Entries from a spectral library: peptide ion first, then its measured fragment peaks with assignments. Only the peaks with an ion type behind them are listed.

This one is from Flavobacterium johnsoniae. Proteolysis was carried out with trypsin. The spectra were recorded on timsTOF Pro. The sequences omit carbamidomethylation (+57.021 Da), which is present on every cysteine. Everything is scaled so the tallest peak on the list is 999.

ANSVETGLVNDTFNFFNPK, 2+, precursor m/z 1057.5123
m/z=1456.749, intensity=64, assignment=y12 M+1
m/z=1455.743, intensity=61, assignment=y12
m/z=1342.644, intensity=439, assignment=y11
m/z=1243.573, intensity=999, assignment=y10
m/z=1129.527, intensity=212, assignment=y9
m/z=1014.508, intensity=185, assignment=y8
m/z=913.461, intensity=155, assignment=y7
m/z=871.449, intensity=270, assignment=b9
m/z=854.437, intensity=165, assignment=b9-17
m/z=772.381, intensity=368, assignment=b8
m/z=766.378, intensity=57, assignment=y6
m/z=755.362, intensity=106, assignment=b8-17
m/z=744.389, intensity=122, assignment=a8
m/z=659.297, intensity=251, assignment=b7
m/z=652.347, intensity=66, assignment=y5
m/z=642.276, intensity=49, assignment=b7-17
m/z=602.276, intensity=339, assignment=b6
m/z=584.266, intensity=242, assignment=b6-18
m/z=505.270, intensity=202, assignment=y4
m/z=501.227, intensity=148, assignment=b5
m/z=483.226, intensity=158, assignment=b5-18
m/z=372.189, intensity=233, assignment=b4
m/z=358.210, intensity=62, assignment=y3
m/z=354.175, intensity=68, assignment=b4-18
m/z=341.178, intensity=45, assignment=y3-17
m/z=255.105, intensity=95, assignment=b3-18
m/z=244.164, intensity=48, assignment=y2
Reliability: very high, 99%